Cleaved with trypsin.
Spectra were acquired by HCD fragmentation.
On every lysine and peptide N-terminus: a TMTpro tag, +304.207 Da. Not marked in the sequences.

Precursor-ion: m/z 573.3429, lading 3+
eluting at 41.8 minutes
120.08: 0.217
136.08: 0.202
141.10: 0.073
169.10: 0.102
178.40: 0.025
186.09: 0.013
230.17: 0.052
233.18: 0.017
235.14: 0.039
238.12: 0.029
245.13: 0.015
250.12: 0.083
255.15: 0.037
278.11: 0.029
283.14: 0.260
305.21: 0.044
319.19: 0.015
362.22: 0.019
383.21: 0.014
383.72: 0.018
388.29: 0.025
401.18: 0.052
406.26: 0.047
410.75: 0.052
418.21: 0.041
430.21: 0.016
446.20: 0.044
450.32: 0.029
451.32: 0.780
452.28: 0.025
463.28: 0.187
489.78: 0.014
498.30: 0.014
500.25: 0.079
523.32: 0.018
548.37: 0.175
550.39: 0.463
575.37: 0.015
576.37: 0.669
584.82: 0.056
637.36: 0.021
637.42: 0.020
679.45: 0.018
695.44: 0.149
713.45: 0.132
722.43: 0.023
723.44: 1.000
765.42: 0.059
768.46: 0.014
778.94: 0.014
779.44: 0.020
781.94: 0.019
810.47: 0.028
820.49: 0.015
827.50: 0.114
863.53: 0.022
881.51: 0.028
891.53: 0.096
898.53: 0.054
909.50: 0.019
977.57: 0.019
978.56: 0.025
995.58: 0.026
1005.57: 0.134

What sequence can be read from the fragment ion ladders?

The precursor is at m/z 573.3429, its charge is 3+, and its neutral mass is 1717.007 Da.

Beginning at water plus a proton (19.018), read the y ions from the C-terminus:
y1 451.32: +432.30 = K(+304.21)
y2 550.39: +99.07 = V
y3 713.45: +163.06 = Y
y4 827.50: +114.05 = N
y5 898.53: +71.03 = A
y6 995.58: +97.05 = P
Gap between the last y ion and the whole peptide (MH+): 722.43 = a stretch that the mass alone does not identify

b ladder (N-terminus first), start = proton (1.007):
b1 406.26: +405.25 = T with the terminal +304.21
b2 463.28: +57.02 = G
b3 576.37: +113.09 = L/I
b4 723.44: +147.07 = F
b5 820.49: +97.05 = P
b6 891.53: +71.04 = A
b7 1005.57: +114.04 = N
The last b ion falls 694.43 short of MH+ minus water, which corresponds to a stretch that the mass alone does not identify

Answer: the peptide is TGIFPANYVK, with calculated mass 1717.006 Da. Caveat: nothing in these steps tells L from I.

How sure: confident
Explained peaks: 120.08 imm F; 136.08 imm Y; 141.10 internal PA-CO; 169.10 internal PA; 186.09 internal AN; 245.13 internal FP; 250.12 internal NY-CO; 278.11 internal NY; 283.14 internal PAN; 305.21 whole tag; 406.26 b1; 430.21 internal FPAN; 446.20 internal PANY; 451.32 y1; 463.28 b2; 489.78 y6-NH3^2; 498.30 y6^2; 548.37 a3; 550.39 y2; 576.37 b3; 695.44 y3-H2O; 713.45 y3; 723.44 b4; 810.47 y4-NH3; 820.49 b5; 827.50 y4; 863.53 a6; 881.51 y5-NH3; 891.53 b6; 898.53 y5; 977.57 a7; 978.56 y6-NH3; 995.58 y6; 1005.57 b7